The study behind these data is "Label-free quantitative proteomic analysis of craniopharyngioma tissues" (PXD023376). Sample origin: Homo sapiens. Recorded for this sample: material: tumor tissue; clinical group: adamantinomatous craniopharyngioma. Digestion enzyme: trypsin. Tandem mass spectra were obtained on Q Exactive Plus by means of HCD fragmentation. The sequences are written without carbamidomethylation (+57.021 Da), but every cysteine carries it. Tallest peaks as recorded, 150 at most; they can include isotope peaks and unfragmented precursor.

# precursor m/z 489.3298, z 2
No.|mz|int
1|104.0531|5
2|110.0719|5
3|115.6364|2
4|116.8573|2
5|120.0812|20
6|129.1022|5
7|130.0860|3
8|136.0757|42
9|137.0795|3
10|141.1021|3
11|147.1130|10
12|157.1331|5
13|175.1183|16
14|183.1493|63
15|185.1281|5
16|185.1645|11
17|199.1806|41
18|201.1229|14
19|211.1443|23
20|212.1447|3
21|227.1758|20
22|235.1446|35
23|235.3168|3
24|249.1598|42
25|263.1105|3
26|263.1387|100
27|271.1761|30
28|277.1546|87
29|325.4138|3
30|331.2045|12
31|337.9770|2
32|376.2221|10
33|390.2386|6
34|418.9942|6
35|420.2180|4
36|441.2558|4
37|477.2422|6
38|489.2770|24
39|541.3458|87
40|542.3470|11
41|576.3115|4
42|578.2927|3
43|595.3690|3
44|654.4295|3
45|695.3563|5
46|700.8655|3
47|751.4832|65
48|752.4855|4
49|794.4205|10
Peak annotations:
175.1183,y1
199.1806,a2
227.1758,b2
271.1761,y5++
541.3458,y5
542.3470,y5 isotope
654.4295,y6
751.4832,y7
752.4855,y7 isotope
Best candidate: LLPLPLGVR (confidence 99%)
Modifications: none | Monoisotopic mass: 976.6433 Da | Share of listed intensity explained: 31% | Bonds covered: 4 of 8 | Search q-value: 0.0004 | Taxon: Homo sapiens | Measured neutral mass: 976.645 Da